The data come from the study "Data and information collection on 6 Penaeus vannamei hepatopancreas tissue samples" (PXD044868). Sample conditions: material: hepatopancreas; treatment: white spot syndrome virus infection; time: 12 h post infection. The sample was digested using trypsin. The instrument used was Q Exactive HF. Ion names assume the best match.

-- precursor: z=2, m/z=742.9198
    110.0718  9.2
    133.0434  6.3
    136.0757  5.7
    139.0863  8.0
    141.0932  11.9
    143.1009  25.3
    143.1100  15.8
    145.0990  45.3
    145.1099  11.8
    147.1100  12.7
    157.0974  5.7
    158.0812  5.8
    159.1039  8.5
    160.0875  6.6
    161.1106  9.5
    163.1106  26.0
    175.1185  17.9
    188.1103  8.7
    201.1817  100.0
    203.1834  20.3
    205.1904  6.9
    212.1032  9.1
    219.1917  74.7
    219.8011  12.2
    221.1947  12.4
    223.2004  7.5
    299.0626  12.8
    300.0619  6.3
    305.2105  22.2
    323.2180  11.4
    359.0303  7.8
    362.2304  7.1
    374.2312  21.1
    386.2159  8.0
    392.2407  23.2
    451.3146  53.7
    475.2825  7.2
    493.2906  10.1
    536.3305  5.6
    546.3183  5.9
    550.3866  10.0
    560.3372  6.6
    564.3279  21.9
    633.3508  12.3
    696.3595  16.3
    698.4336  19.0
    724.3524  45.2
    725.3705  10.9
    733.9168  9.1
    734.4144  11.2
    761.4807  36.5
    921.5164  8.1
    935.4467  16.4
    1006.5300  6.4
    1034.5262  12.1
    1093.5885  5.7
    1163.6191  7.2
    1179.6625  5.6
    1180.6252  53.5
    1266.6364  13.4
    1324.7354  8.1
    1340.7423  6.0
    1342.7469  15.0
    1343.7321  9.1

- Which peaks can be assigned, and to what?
  133.0434 = Imm-C(cam), 305.2105 = cleaved tag, 392.2407 = b1+, 451.3146 = y1+, 475.2825 = b2-H2O+, 493.2906 = b2+, 536.3305 = a3+, 546.3183 = b3-H2O+, 550.3866 = y2+, 564.3279 = b3+, 696.3595 = a4+, 724.3524 = b4+, 733.9168 = p-H2O++, 734.4144 = p-NH3++, 761.4807 = y4+, 921.5164 = y5+, 935.4467 = b6+, 1006.5300 = a7+, 1034.5262 = b7+, 1093.5885 = y7+

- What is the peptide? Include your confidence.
  [iTRAQ8plex]-STAC[Carbamidomethyl]PNVK[iTRAQ8plex] (99%)

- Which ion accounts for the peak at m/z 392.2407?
  Ion: b1+. m/z: 392.2407. Corresponds to the first residue (S), charge 1+.